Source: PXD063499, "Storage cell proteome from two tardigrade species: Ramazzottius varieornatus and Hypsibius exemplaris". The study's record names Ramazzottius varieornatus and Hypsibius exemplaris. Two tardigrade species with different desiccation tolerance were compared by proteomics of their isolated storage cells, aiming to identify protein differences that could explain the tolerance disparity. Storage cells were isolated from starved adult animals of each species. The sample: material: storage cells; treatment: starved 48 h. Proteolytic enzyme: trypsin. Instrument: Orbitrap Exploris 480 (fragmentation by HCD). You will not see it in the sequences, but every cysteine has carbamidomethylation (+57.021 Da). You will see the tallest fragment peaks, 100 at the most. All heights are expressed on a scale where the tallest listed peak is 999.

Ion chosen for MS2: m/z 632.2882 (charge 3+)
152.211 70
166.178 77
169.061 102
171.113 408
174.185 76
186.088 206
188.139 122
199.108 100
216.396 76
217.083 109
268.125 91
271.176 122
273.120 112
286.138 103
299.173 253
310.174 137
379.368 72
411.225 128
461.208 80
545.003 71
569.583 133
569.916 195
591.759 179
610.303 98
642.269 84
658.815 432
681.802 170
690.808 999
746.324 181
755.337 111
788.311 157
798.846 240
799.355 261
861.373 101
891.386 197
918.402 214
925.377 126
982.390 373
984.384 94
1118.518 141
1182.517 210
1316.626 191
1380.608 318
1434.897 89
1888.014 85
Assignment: LGQSEPTSIGHDM[Oxidation]DTYK
How sure: tentative, 50%
Not ruled out: LGQSEPTSLGHDM[Oxidation]DTYK (tentative, 50%)
I/L variants: identical fragment masses.
Neutral mass: 1893.843 Da
Ions assigned for the leading candidate:
171.113  b2
186.088  int. GQ
199.108  int. PT
217.083  int. SE
271.176  a3
273.120  int. GQS
286.138  int. PTS
299.173  b3
310.174  y2
411.225  y3
591.759  y10^2
681.802  y12-H2O^2
690.808  y12^2
746.324  y13-H2O^2
755.337  y13^2
788.311  y6
798.846  y14^2
799.355  y14^2 isotope
861.373  y7-CH4SO
891.386  y16^2
925.377  y7
982.390  y8
1118.518  y10-CH4SO
1182.517  y10
1380.608  y12